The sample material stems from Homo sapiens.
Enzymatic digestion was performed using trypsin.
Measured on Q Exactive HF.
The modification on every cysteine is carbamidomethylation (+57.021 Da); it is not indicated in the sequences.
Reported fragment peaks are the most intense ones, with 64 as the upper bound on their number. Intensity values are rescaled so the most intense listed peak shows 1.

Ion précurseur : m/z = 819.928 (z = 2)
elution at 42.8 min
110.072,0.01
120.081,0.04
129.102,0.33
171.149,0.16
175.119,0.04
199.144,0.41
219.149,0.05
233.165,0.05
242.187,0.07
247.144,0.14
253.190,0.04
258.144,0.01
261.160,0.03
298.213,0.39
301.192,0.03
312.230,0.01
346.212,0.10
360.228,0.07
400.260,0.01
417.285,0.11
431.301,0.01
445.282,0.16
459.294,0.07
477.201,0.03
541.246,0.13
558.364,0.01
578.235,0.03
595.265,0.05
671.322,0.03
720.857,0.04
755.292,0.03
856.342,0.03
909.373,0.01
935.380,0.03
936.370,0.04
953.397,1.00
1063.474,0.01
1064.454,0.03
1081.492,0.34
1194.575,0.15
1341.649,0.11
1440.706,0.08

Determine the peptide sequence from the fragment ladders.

The precursor's neutral mass is 1637.841 Da, given m/z 819.928 and charge 2+.

y series, C-terminal end first, starting from the mass of water plus a proton (19.018):
y1 175.119: +156.101 = R
y? 595.265: +420.146 = residues not identified by this step
y? 755.292: +160.027 = C(+57.02)
y? 856.342: +101.050 = T
y? 953.397: +97.055 = P
y? 1081.492: +128.095 = K
y? 1194.575: +113.083 = L/I
y? 1341.649: +147.074 = F
y? 1440.706: +99.057 = V
From the last y ion to the intact peptide (MH+): 198.14 = tentatively V + V

Here is the b series, read from the N-terminus and starting from a proton (1.007):
b2 199.144: +198.137 = tentatively V + V
b3 298.213: +99.069 = V
b4 445.282: +147.069 = F
b5 558.364: +113.082 = L/I

That gives {198.137}VFLKPTC{420.146}R; these steps do not settle the rest. Each L may be isoleucine.

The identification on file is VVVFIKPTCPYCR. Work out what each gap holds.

198.137: VV, 198.137 by calculation
420.146: PYC[+57.0215], 420.147 by calculation
Whole peptide: calculated 1637.842 Da, measured 1637.841.

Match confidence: 0.99
Peaks accounted for: 953.397 is y7, 199.144 is b2, 298.213 is b3, 1081.492 is y8, 171.149 is a2, 445.282 is b4, 1194.575 is y9, 247.144 is internal VF, 541.246 is y8++, 1341.649 is y10, 417.285 is a4, 346.212 is internal VVF, 1440.706 is y11, 242.187 is internal IK, 459.294 is internal VVFI, 360.228 is internal VFI, 233.165 is internal FI-CO, 595.265 is y4, 219.149 is internal VF-CO, 720.857 is y11++, 120.081 is Imm-F, 175.119 is y1, 936.370 is y7-NH3, 856.342 is y6, 671.322 is y10++, 477.201 is y7++, 1064.454 is y8-NH3, 261.160 is internal FI, 578.235 is y4-NH3, 935.380 is y7-H2O, 755.292 is y5, 558.364 is b5, 1063.474 is y8-H2O